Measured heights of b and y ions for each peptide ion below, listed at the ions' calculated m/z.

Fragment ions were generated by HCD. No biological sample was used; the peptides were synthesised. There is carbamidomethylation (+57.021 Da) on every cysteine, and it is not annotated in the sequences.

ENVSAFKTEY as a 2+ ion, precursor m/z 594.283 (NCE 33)
182.081, 38 <y1>; 244.093, 100 <b2>; 311.124, 3 <y2>; 343.161, 11 <b3>; 412.171, 20 <y3>;
430.193, 2 <b4>; 501.230, 2 <b5>; 540.266, 41 <y4>; 648.299, 1 <b6>; 687.335, 38 <y5>;
758.372, 25 <y6>; 845.404, 58 <y7>; 877.441, 4 <b8>; 944.472, 18 <y8>; 1006.484, 4 <b9>

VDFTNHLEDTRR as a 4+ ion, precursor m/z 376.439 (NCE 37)
166.114, 2 <y2^2>; 175.119, 55 <y1>; 215.103, 4 <b2>; 216.638, 100 <y3^2>; 274.151, 3 <y4^2>;
309.498, 2 <y7^3>; 331.220, 1 <y2>; 338.672, 5 <y5^2>; 395.214, 13 <y6^2>; 432.268, 10 <y3>;
463.744, 15 <y7^2>; 520.765, 7 <y8^2>; 547.295, 4 <y4>; 571.289, 11 <y9^2>; 676.337, 4 <y5>;
789.421, 3 <y6>

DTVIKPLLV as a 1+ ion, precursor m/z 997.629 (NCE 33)
217.082, 19 <b2>; 231.170, 8 <y2>; 316.150, 100 <b3>; 344.254, 2 <y3>; 429.234, 22 <b4>;
441.307, 27 <y4>; 569.402, 27 <y5>; 654.382, 11 <b6>; 682.486, 3 <y6>; 767.466, 3 <b7>;
880.550, 5 <b8>

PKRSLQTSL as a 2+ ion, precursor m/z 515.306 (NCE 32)
132.102, 30 <y1>; 219.134, 66 <y2>; 226.155, 4 <b2>; 291.690, 3 <b5^2>; 320.182, 12 <y3>;
355.719, 30 <b6^2>; 382.256, 9 <b3>; 406.243, 82 <b7^2>; 449.759, 100 <b8^2>; 466.780, 3 <y8^2>;
469.288, 6 <b4>; 582.372, 24 <b5>; 710.431, 97 <b6>; 804.457, 24 <y7>; 811.478, 25 <b7>;
898.510, 15 <b8>; 932.552, 18 <y8>